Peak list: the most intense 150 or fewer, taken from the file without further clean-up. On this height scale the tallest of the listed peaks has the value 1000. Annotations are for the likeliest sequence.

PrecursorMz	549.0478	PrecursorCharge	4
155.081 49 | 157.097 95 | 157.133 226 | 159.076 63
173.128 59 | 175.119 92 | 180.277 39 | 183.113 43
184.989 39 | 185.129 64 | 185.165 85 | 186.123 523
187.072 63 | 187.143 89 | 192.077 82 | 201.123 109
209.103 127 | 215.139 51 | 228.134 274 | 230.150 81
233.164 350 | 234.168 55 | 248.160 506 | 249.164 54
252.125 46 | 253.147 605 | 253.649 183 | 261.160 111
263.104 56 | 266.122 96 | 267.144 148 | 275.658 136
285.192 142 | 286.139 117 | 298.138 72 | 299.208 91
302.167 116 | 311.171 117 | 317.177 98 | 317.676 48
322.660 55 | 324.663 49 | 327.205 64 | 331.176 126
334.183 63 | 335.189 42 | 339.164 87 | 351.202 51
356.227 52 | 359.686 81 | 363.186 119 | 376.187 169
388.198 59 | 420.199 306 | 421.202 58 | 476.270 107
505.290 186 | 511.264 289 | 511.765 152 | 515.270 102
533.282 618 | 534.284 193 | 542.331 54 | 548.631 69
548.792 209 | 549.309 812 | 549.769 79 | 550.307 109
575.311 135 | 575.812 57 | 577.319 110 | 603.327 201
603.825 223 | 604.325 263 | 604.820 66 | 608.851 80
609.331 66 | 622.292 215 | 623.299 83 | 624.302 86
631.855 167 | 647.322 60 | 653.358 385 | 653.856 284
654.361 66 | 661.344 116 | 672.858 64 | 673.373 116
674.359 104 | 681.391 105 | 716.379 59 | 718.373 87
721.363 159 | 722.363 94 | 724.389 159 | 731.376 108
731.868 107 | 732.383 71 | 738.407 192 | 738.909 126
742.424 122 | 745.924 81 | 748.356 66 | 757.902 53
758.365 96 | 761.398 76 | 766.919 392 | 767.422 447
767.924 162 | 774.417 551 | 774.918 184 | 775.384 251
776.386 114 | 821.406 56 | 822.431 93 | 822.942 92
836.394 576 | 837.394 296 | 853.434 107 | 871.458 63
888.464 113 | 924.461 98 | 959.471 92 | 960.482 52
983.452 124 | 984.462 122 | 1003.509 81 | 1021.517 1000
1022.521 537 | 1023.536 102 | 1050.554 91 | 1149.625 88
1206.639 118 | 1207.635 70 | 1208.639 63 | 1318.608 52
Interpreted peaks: 248.16 y2, 363.19 y3, 476.27 y4, 577.32 y5, 724.39 y6, 853.43 y7, 924.46 y8, 1021.52 y9, 511.26 y9++, 1149.63 y10, 575.31 y10++, 1206.64 y11, 603.83 y11++, 653.36 y12++, 738.41 y14++, 766.92 y15++, 209.10 b2, 266.12 b3, 420.20 b5, 533.28 b6, 267.14 b6++, 661.34 b7, 331.18 b7++, 718.37 b8, 359.69 b8++, 775.38 b9, 388.20 b9++, 888.46 b10, 230.15 y2-H2O, 836.39 y7-NH3, 1003.51 y9-H2O, 757.90 y15-H2O++, 822.43 y16-NH3++, 515.27 b6-H2O, 322.66 b7-NH3++, 758.37 b9-NH3, 871.46 b10-NH3, 505.29 a6, 155.08 int. GP, 157.10 int. VG, 186.12 int. GK, 187.14 int. TI-CO, 215.14 int. TI, 228.13 int. GGL, 285.19 int. VGK, 298.14 int. PAE, 327.21 int. GGLV, 249.16 y2 isotope, 421.20 b5 isotope, 511.77 y9++ isotope, 534.28 b6 isotope, 575.81 y10++ isotope, 604.33 y11++ isotope, 653.86 y12++ isotope, 654.36 y12++ 2nd isotope, 738.91 y14++ isotope, 767.42 y15++ isotope, 767.92 y15++ 2nd isotope, 776.39 b9 isotope, 837.39 y7-NH3 isotope, 1022.52 y9 isotope, 1207.64 y11 isotope, 1208.64 y11 2nd isotope
Candidate sequences:
1. AHGPGLQGGLVGKPAEFTIDTK 0.99
Modified residues: none; Elemental formula: C98H157N27O30; Monoisotopic mass: 2192.1590 Da; Precursor mass error: +1.4 ppm; Backbone bonds with an ion: 18 of 21; Precursor neutral mass: 2192.162 Da

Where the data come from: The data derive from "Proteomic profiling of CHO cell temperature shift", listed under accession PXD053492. Origin (species): Cricetulus griseus. Sample conditions: strain: CHO-K1 (monoclonal antibody producing); material: cells; medium: SFM-II; treatment: 37 °C (no shift). The digest was prepared with trypsin. Spectra from Orbitrap Eclipse, fragmentation method HCD.